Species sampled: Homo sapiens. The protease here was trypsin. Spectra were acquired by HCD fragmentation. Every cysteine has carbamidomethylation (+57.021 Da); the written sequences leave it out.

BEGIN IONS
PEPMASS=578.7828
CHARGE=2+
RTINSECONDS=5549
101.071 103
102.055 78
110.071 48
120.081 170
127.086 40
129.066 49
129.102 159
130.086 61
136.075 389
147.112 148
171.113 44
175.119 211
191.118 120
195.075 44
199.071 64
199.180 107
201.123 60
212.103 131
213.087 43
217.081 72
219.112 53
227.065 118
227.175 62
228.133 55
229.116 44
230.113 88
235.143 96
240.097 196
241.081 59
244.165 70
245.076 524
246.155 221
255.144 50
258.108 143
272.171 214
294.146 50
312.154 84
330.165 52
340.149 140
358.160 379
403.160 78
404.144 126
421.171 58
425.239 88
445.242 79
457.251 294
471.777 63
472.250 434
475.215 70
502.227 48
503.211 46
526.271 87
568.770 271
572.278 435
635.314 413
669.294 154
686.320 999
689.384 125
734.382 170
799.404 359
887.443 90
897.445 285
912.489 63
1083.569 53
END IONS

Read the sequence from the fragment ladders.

The precursor's neutral mass is 1155.551 Da, given m/z 578.7828 and charge 2+.

y series, C-terminal residue first, counted from water plus a proton (19.018):
y1 175.119: +156.101 = R
y2 272.171: +97.052 = P
y4 457.251: +185.080 = a gap that may be A + N, or G + Q (this step gives no order)
y5 572.278: +115.027 = maybe D
y6 686.320: +114.042 = N
y7 799.404: +113.084 = L/I
y8 912.489: +113.085 = L/I
End of the y ladder to MH+: 244.07 = a gap that may be D + E, or M(+15.99) + P (this step gives no order)

b ions: N-terminus first, starting mass one proton (1.007):
b2 245.076: +244.069 = a gap that may be D + E, or M(+15.99) + P (this step gives no order)
b3 358.160: +113.084 = L/I

From these steps alone: <gap 244.069>LLN<gap 115.027><gap 185.080>PR. Read L as L or I.

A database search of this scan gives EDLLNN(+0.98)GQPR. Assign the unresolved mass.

244.069: ED, 244.070 by calculation
115.027: N(+0.98), 115.027 by calculation
185.080: GQ, 185.080 by calculation
Whole peptide: calculated 1155.552 Da, measured 1155.551.

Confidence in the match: very strong
Identified fragments:
| m/z | ion |
|---|---|
| 101.071 | imm(Q) |
| 102.055 | a1 |
| 175.119 | y1 |
| 199.180 | int. LL-CO |
| 201.123 | int. DL-CO |
| 217.081 | a2 |
| 227.065 | b2-H2O |
| 227.175 | int. LL |
| 228.133 | int. LN |
| 229.116 | int. DL |
| 245.076 | b2 |
| 255.144 | y2-NH3 |
| 272.171 | y2 |
| 330.165 | a3 |
| 340.149 | b3-H2O |
| 358.160 | b3 |
| 457.251 | y4 |
| 572.278 | y5 |
| 669.294 | y6-NH3 |
| 686.320 | y6 |
| 799.404 | y7 |
| 912.489 | y8 |